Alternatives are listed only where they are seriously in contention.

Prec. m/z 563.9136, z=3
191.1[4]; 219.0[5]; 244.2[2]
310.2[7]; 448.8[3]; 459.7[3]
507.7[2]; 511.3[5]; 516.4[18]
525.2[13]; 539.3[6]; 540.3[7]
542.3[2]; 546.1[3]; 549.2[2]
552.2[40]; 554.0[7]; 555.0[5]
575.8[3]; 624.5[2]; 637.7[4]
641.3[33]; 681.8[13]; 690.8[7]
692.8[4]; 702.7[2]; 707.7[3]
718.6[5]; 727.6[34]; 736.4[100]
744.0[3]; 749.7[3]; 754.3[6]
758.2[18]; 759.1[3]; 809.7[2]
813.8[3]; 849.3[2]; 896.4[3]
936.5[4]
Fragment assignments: 310.2 is y(2) +YK, 540.3 is y(4) +DD, 641.3 is y(5) +T, 754.3 is y(6) +L, 692.8 is y(12) 2+, 736.4 is y(13) 2+ +S, 219.0 is b(2) +SM, 549.2 is b(5) +SDK, 936.5 is b(9), 525.2 is b(10) 2+ +L, 575.8 is b(11) 2+ +T, 690.8 is b(13) 2+ +DD, 727.6 is y(13)-H2O 2+, 516.4 is b(10)-H2O 2+, 681.8 is b(13)-H2O 2+, 191.1 is a(2)
Top candidate: SMSDKADSNLTDDYK (0.99)
PTMs: none; Theoretical neutral mass: 1688.7199 Da; Precursor error: -0.6 ppm; Backbone bonds with an ion: 7 of 14; Residues the ladder does not order: S1-M2, D4-K5, A6-N9, Y14-K15

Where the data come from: The study covers Acetobacterium wieringae and Anaerotignum neopropionicum DSM 3847. Recorded for this sample: strain: Acetobacterium wieringae strain JM + Anaerotignum neopropionicum DSM 3847; material: cell pellet; treatment: carbon monoxide with 20 mM acetate; medium: basal medium with 1 mM formate, 0.1 g/L yeast extract, 20 mM acetate, CO/N2/CO2 (50:30:20) headspace; time: day 15; extract: SDS lysate, in-gel trypsin digest; fraction: gel slice 2. The enzyme used for digestion was trypsin. Spectra from LTQ Orbitrap, fragmentation method CID. Fragment masses are of low resolution, good to about 0.5 m/z.